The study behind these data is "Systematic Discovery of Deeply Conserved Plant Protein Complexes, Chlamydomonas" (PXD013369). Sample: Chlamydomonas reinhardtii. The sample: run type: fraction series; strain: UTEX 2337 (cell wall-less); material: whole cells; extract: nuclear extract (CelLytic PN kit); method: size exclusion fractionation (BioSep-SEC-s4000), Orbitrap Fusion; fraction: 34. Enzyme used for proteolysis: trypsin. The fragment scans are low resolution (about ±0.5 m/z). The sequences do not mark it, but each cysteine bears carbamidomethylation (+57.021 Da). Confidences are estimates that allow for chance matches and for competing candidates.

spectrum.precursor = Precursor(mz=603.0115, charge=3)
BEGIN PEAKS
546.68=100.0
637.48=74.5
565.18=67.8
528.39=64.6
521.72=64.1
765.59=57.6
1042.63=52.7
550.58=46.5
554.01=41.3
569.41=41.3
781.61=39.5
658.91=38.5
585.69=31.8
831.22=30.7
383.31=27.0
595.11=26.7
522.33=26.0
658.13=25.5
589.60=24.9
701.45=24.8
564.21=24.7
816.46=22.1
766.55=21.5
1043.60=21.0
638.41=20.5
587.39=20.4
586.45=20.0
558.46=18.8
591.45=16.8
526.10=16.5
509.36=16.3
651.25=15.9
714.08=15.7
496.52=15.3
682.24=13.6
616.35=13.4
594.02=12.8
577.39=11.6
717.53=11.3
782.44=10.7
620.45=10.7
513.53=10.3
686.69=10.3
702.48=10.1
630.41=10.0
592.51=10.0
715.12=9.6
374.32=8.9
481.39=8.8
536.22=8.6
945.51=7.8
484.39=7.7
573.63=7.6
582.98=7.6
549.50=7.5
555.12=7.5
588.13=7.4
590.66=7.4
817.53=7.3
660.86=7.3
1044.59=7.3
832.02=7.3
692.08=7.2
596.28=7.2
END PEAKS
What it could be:
  RGVPVKKPEDAGQAQVK [0.90]
PTMs: none | Formula: C78H135N25O24 | Backbone bonds with an ion: 11 of 16 | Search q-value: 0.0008 | Stretches of unproven order: R1-V5, G12-Q13
Identified fragments: 374.32 y3; 383.31 b7^2; 481.39 a5; 496.52 b9^2; 509.36 b5; 521.72 y10^2 or b15^3; 554.01 b10^2; 585.69 y11^2; 589.60 b11^2; 620.45 b6-NH3; 630.41 y6; 637.48 b6; 638.41 b6 iso1; 682.24 b13^2; 701.45 y7; 702.48 y7 iso1; 717.53 b14^2; 765.59 b7; 766.55 b7 iso1; 781.61 b15^2; 816.46 y8; 817.53 y8 iso1; 831.22 b16^2; 945.51 y9; 1042.63 y10; 1043.60 y10 iso1